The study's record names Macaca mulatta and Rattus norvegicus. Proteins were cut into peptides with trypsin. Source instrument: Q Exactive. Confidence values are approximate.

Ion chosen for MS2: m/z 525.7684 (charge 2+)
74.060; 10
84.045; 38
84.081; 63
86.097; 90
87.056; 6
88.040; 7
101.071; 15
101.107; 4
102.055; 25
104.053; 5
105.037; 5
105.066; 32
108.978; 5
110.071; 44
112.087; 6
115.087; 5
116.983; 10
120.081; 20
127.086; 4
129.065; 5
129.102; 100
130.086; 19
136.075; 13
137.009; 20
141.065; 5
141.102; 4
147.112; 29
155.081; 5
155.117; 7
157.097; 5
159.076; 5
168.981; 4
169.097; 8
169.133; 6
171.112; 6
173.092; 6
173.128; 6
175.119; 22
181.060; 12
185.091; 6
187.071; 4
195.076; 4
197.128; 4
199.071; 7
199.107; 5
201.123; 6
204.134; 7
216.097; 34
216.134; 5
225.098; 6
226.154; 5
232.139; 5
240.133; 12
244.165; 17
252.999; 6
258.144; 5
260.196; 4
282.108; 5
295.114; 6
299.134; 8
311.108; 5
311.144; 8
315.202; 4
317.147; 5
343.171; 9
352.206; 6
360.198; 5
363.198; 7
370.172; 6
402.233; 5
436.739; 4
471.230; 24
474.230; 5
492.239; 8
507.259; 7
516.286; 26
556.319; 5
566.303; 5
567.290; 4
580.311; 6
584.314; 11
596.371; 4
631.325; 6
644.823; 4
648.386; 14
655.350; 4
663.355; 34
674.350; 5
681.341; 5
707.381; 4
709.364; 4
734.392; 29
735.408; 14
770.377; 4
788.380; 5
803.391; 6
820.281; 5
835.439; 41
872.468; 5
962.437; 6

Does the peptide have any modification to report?
No modification to report.

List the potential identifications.
- SQTAFGNIGR, probability 99%

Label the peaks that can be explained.
- y1+, 175.119
- y2+, 232.139
- y5+, 516.286
- y6+, 663.355
- y7+, 734.392
- y8+, 835.439
- b2+, 216.097
- b3+, 317.147
- b2-NH3+, 199.071
- b3-H2O+, 299.134
- b4-H2O+, 370.172
- immonium T, 74.060
- immonium Q-NH3, 84.045
- immonium L/I, 86.097
- immonium N, 87.056
- immonium Q, 101.071
- immonium R-NH3, 112.087
- immonium F, 120.081

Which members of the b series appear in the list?
b2 and b3.

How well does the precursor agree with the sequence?
With a calculated m/z of 525.7700, the error comes to -3.0 ppm.

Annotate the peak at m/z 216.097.
Identity of m/z 216.097: b2+ - the first 2 residues (SQ), charge 1+.

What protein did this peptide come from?
Translation initiation factor IF-3, mitochondrial (MTIF3, F7FGJ0, Macaca mulatta), residues 71 to 80 (not unique: other genes encoding it, 1).